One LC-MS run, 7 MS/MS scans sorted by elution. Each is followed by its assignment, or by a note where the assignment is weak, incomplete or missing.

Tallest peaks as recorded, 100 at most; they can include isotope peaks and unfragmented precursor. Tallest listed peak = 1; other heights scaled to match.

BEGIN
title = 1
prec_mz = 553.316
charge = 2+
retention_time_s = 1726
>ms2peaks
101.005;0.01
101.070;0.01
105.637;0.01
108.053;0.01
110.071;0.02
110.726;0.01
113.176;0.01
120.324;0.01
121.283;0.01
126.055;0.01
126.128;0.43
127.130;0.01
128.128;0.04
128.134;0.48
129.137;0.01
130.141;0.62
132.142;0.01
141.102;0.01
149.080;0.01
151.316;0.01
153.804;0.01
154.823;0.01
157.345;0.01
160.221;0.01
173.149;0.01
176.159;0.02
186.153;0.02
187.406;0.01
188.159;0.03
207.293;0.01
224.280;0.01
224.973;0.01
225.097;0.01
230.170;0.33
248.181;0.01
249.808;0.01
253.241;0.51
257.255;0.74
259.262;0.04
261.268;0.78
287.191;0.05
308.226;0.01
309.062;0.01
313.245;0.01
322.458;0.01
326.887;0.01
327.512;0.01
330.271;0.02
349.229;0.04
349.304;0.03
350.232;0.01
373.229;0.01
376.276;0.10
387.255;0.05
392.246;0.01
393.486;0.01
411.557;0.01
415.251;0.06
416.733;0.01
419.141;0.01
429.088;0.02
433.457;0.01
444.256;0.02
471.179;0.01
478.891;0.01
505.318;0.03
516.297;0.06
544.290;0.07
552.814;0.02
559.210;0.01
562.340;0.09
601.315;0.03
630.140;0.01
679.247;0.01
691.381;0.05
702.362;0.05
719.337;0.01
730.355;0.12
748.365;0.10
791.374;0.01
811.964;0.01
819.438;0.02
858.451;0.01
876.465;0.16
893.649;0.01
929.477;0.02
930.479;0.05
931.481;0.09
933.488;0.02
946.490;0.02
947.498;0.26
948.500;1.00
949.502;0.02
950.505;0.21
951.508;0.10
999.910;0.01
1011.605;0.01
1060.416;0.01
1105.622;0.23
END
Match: [TMT6plex]-GAGGEEK[TMT6plex], tentative, 60% / [TMT6plex]-GAGEGEK[TMT6plex], doubtful, 25% / none of these, doubtful, 15%
Matched peaks, taking the likeliest candidate: reporter ion at 130.14 | reporter ion at 128.13 | reporter ion at 126.13 | tag ion at 230.17 | precursor at 1105.62 | b6 at 730.36 | y1 at 376.28 | b3 at 415.25 | y4 at 691.38 | a6 at 702.36 | a3 at 387.26 | b1 at 287.19 | reporter ion at 128.13 | b5 at 601.32 | y2 at 505.32 | y6 at 819.44 | reporter ion at 129.14 | reporter ion at 127.13

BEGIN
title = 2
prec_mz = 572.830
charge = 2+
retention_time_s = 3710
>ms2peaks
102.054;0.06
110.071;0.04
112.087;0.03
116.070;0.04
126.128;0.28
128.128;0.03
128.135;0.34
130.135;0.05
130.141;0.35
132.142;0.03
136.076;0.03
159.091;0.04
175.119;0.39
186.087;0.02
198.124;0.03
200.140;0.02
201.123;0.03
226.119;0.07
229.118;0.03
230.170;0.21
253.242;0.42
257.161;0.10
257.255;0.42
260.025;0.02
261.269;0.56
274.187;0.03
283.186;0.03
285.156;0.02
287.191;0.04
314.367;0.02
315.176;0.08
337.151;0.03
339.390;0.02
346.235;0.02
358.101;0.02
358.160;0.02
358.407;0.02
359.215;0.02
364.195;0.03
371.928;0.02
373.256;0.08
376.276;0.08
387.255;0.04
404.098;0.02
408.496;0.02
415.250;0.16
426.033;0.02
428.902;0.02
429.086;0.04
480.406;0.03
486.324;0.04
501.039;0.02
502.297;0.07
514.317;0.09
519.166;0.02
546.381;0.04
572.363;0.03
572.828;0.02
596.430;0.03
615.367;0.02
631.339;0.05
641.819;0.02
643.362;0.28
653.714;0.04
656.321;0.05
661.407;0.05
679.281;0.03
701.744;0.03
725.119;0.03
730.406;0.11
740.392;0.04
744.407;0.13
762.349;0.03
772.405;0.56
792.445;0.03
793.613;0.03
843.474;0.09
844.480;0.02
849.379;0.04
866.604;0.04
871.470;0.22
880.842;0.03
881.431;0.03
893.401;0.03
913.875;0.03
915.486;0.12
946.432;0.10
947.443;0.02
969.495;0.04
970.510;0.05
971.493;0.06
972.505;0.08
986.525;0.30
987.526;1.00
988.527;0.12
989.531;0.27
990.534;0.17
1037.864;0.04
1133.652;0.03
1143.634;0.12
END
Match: [TMT6plex]-GQVEEVVR, confident, 99%
Theoretical neutral mass: 1143.6451 Da; Share of listed intensity explained: 41%; Bond coverage: 7 of 7; Order not fixed by the main ion series: none
Matched peaks: b5 at 772.41 | y1 at 175.12 | reporter ion at 130.14 | reporter ion at 128.14 | b4 at 643.36 | reporter ion at 126.13 | b6 at 871.47 | tag ion at 230.17 | b2 at 415.25 | a5 at 744.41 | y6 at 730.41 | y2-NH3 at 257.16 | b3 at 514.32 | a6 at 843.47 | y3 at 373.26 | y4 at 502.30 | immonium E at 102.05 | y5 at 631.34 | reporter ion at 130.14 | a3 at 486.32 | b1 at 287.19 | a2 at 387.26 | immonium R-NH3 at 112.09 | y2 at 274.19 | reporter ion at 128.13 | int. VEE at 358.16 | a4 at 615.37 | precursor^2+ at 572.83 | a6 isotope at 844.48

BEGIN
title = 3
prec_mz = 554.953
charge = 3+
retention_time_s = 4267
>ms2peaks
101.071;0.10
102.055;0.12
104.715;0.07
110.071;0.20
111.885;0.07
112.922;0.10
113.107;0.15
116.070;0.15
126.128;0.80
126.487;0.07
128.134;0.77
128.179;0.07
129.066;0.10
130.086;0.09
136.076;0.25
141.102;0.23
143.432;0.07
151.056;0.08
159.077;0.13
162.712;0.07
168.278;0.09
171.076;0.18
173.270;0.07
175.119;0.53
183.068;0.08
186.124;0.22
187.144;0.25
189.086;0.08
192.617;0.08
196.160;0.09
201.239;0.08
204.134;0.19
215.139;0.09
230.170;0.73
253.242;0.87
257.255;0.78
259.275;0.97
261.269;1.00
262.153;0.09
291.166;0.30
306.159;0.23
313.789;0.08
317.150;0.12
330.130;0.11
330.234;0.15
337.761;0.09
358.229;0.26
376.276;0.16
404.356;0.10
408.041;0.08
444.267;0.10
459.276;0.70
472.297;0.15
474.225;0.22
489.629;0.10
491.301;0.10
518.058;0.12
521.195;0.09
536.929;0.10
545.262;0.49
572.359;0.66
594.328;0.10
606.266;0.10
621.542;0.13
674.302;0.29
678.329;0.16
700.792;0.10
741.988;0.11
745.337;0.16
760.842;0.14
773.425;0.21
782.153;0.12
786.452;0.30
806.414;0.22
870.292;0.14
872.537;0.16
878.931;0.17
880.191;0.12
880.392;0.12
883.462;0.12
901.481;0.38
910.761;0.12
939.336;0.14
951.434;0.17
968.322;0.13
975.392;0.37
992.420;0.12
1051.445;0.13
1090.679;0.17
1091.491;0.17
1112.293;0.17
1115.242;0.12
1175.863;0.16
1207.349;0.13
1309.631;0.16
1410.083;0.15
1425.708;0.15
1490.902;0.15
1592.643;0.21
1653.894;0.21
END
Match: [TMT6plex]-QTLVDDAEAC[Carbamidomethyl]RR, confident, 99%
Theoretical neutral mass: 1661.8358 Da; Share of listed intensity explained: 35%; Bond coverage: 7 of 11; Order not fixed by the main ion series: A7-R11
Matched peaks: reporter ion at 126.13 | reporter ion at 128.13 | tag ion at 230.17 | b2 at 459.28 | b3 at 572.36 | y1 at 175.12 | y4-NH3 at 545.26 | b6 at 901.48 | y8-NH3 at 975.39 | b5 at 786.45 | y5-NH3 at 674.30 | b1 at 358.23 | y3-NH3 at 474.23 | y9 at 1091.49 | y6-NH3 at 745.34 | a1 at 330.23 | y8 at 992.42 | immonium E at 102.06 | int. VDD at 330.13 | immonium Q at 101.07

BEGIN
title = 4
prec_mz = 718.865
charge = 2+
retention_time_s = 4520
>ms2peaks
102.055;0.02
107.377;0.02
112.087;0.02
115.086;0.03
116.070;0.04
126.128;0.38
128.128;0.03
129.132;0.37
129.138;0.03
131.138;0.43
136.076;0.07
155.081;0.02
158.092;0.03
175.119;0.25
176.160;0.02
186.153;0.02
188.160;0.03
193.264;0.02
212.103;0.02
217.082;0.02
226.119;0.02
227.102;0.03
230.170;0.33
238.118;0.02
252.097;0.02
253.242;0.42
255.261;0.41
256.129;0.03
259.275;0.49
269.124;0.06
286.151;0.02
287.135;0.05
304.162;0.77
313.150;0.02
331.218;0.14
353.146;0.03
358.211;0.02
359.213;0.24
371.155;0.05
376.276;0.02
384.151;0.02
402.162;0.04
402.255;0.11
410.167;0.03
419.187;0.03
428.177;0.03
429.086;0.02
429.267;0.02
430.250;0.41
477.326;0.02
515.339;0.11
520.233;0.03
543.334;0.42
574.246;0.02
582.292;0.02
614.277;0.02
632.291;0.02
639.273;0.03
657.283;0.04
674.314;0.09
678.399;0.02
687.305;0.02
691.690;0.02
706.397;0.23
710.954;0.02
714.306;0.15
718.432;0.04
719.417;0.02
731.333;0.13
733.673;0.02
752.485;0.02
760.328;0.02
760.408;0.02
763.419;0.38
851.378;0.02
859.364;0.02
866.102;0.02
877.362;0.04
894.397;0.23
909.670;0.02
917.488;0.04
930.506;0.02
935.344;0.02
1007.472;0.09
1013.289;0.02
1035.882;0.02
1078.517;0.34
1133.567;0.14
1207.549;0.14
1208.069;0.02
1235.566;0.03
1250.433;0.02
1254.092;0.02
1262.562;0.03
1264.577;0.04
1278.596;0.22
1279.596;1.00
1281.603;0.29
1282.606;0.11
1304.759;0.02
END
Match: [TMT6plex]-EAIYGPGTDER, confident, 99%
Theoretical neutral mass: 1435.7146 Da; Share of listed intensity explained: 60%; Bond coverage: 9 of 10; Order not fixed by the main ion series: P6-G7
Matched peaks: y2 at 304.16 | reporter ion at 131.14 | b3 at 543.33 | b2 at 430.25 | reporter ion at 126.13 | b5 at 763.42 | reporter ion at 129.13 | y10 at 1078.52 | tag ion at 230.17 | y1 at 175.12 | b1 at 359.21 | b4 at 706.40 | y8 at 894.40 | y7-NH3 at 714.31 | b9 at 1133.57 | a1 at 331.22 | y7 at 731.33 | a3 at 515.34 | a2 at 402.26 | y6 at 674.31 | y9 at 1007.47 | immonium Y at 136.08 | y2-NH3 at 287.14 | int. PGTD at 371.16 | y8-NH3 at 877.36 | b7 at 917.49 | y6-NH3 at 657.28 | y3-NH3 at 402.16 | y1-NH3 at 158.09 | reporter ion at 129.14 | y4 at 520.23 | reporter ion at 128.13 | y3 at 419.19 | int. PGT at 256.13 | y2-H2O at 286.15 | int. GP at 155.08 | a4 at 678.40 | immonium E at 102.06 | int. PGT-H2O at 238.12 | int. GPGT at 313.15 | immonium R-NH3 at 112.09 | int. GPG at 212.10 | int. TD at 217.08

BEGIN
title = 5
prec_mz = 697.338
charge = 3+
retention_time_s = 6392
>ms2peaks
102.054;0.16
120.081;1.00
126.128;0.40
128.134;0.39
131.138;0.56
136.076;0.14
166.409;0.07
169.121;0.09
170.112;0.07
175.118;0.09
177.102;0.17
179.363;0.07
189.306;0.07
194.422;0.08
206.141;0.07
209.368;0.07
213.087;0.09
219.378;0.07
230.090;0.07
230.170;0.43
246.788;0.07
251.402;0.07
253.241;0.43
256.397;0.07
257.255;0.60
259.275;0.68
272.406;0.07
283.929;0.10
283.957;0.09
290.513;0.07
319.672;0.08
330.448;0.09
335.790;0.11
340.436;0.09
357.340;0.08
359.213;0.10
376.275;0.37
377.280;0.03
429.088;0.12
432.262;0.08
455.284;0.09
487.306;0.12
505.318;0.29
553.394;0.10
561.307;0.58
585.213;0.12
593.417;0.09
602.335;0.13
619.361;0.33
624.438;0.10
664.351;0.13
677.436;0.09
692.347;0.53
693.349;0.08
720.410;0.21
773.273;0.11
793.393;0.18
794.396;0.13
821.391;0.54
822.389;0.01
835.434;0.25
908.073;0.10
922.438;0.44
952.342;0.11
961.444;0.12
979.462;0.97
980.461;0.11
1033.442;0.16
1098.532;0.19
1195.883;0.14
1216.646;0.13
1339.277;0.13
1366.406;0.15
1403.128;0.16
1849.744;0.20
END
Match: [TMT6plex]-ETTMETGFEDTNEK[TMT6plex], confident, 99%
Theoretical neutral mass: 2088.9927 Da; Share of listed intensity explained: 58%; Bond coverage: 11 of 13; Order not fixed by the main ion series: F8-E9
Matched peaks: immonium F at 120.08 | b7 at 979.46 | b3 at 561.31 | reporter ion at 131.14 | b5 at 821.39 | b4 at 692.35 | b6 at 922.44 | tag ion at 230.17 | reporter ion at 126.13 | reporter ion at 128.13 | y1 at 376.28 | y3 at 619.36 | y2 at 505.32 | y5 at 835.43 | y4 at 720.41 | a5 at 793.39 | immonium E at 102.05 | a4 at 664.35 | y3-NH3 at 602.34 | a5 isotope at 794.40 | y2-H2O at 487.31 | b7-H2O at 961.44 | b7 isotope at 980.46 | b1 at 359.21 | a2 at 432.26 | b4 isotope at 693.35 | y1 isotope at 377.28 | b5 isotope at 822.39

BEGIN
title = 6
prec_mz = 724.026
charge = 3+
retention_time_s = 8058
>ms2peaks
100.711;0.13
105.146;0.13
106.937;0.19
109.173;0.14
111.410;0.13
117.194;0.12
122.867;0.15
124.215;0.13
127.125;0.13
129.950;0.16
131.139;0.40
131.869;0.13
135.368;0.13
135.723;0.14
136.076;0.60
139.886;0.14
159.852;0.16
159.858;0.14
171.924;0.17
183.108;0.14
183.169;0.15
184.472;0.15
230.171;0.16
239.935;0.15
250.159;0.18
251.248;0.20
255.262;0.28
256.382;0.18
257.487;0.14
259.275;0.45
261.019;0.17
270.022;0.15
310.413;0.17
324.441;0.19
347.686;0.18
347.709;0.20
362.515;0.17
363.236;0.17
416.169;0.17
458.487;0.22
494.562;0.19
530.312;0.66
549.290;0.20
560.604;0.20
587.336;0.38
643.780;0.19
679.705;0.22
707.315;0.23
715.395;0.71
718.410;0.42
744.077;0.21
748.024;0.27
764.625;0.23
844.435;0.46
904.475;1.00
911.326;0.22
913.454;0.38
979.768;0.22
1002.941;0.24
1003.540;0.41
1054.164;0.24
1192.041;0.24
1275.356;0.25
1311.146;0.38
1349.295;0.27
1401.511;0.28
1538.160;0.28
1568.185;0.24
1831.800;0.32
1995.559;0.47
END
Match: [TMT6plex]-NSVGQEC[Carbamidomethyl]YVADEIITSR, fairly confident, 90%
Theoretical neutral mass: 2169.0575 Da; Share of listed intensity explained: 31%; Bond coverage: 7 of 16; Order not fixed by the main ion series: N1-V3, C7-Y8, A10-D11, E12-R17
Matched peaks: y8 at 904.48 | b5 at 715.40 | b3 at 530.31 | immonium Y at 136.08 | b6 at 844.44 | y6 at 718.41 | y9 at 1003.54 | reporter ion at 131.14 | b4 at 587.34 | tag ion at 230.17 | reporter ion at 127.13

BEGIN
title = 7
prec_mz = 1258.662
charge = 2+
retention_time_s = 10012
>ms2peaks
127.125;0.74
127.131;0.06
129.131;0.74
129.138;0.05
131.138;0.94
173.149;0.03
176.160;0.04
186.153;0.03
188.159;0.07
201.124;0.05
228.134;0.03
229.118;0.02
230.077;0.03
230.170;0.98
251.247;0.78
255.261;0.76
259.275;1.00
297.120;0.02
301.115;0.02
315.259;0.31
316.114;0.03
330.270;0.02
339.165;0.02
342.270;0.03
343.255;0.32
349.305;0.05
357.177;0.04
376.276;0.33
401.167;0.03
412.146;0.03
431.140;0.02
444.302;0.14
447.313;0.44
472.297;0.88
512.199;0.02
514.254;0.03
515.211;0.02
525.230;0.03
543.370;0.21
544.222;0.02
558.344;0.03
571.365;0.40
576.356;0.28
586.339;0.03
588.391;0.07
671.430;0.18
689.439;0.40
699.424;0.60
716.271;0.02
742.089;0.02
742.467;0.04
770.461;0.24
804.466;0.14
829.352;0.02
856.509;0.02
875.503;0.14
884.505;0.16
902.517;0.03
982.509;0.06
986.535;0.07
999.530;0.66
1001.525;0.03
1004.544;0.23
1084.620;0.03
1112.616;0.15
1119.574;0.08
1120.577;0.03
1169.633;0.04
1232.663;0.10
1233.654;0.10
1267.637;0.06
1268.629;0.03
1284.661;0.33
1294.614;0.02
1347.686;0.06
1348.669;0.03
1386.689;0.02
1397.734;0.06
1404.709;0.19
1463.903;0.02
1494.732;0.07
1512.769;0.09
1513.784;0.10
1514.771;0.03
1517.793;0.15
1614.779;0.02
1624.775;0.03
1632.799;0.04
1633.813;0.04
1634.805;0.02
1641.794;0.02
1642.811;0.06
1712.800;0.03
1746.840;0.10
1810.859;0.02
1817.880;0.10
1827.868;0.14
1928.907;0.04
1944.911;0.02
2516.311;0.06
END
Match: [TMT6plex]-IEVQANDLGDLDEADIEAK[TMT6plex], confident, 99%
Theoretical neutral mass: 2515.3059 Da; Share of listed intensity explained: 75%; Bond coverage: 18 of 18; Order not fixed by the main ion series: none
Matched peaks: tag ion at 230.17 | reporter ion at 131.14 | b2 at 472.30 | reporter ion at 129.13 | reporter ion at 127.13 | b7 at 999.53 | b4 at 699.42 | y2 at 447.31 | b3 at 571.37 | y4 at 689.44 | y1 at 376.28 | b10 at 1284.66 | b1 at 343.26 | a1 at 315.26 | y3 at 576.36 | b5 at 770.46 | y7 at 1004.54 | a3 at 543.37 | y11 at 1404.71 | y4-H2O at 671.43 | b6 at 884.51 | y12 at 1517.79 | b8 at 1112.62 | y5 at 804.47 | a2 at 444.30 | y6 at 875.50 | b15 at 1827.87 | y9 at 1232.66 | y15 at 1817.88 | b12 isotope at 1513.78 | b12 at 1512.77 | y8 at 1119.57 | y7-H2O at 986.54 | b10-NH3 at 1267.64 | reporter ion at 127.13 | b11 at 1397.73 | y10 at 1347.69 | precursor at 2516.31 | b7-NH3 at 982.51 | reporter ion at 129.14 | int. EV-CO at 201.12 | a5 at 742.47 | b9 at 1169.63 | int. EVQ at 357.18 | a8 at 1084.62 | b13-NH3 at 1624.78 | int. DLGD at 401.17 | int. ND at 230.08 | y8 isotope at 1120.58 | y3-H2O at 558.34 | int. VQ at 228.13 | int. DEA at 316.11 | int. AND at 301.12 | a6 at 856.51 | int. DEAD at 431.14 | b15-NH3 at 1810.86 | y11-H2O at 1386.69 | int. EV at 229.12 | int. EVQ-H2O at 339.17

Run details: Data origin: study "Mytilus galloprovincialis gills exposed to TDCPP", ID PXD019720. The sample was prepared from Mytilus galloprovincialis. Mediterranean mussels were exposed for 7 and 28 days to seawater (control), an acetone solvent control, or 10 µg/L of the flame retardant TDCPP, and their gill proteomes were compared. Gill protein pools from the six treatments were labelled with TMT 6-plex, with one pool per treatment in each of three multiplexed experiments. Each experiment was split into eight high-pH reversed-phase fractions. Conditions of this sample: run type: fraction series; material: gills; mixed conditions: control, solvent control (acetone) and TDCPP 10 µg/L at 7 and 28 days; extract: high pH reversed-phase peptide fraction; fraction: fraction 1. Protein cleavage by trypsin. Tandem mass spectra were obtained on LTQ Orbitrap Elite.